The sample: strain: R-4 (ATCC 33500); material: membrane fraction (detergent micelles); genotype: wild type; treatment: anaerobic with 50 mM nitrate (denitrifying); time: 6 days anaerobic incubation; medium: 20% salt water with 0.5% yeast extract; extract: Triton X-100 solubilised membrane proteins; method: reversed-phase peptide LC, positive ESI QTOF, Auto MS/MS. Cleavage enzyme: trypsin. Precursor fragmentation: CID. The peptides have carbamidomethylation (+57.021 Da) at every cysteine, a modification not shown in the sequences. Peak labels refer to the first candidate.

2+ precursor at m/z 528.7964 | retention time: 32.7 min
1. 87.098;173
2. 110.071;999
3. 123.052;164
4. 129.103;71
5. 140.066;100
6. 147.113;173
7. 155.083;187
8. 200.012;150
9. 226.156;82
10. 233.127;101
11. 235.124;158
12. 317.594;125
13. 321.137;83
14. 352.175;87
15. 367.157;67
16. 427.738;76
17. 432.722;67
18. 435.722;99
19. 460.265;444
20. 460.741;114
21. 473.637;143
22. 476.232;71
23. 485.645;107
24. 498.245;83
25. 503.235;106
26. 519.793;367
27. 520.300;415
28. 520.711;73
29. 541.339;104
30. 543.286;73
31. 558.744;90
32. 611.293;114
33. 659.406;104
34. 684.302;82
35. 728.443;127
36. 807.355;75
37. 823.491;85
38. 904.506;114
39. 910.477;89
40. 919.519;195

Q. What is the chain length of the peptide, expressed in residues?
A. A total of 9 residues.

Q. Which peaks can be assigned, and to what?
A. 110.071 Imm-H | 129.103 y1-H2O | 147.113 y1 | 235.124 b2 | 460.265 y8^2 | 519.793 prec-H2O^2 | 520.300 prec-H2O^2 iso1 | 541.339 y5-NH3 | 659.406 y6 | 684.302 b6 | 910.477 b8 | 919.519 y8

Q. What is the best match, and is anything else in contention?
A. HPYTQGLLK
Conf.: secure, 99%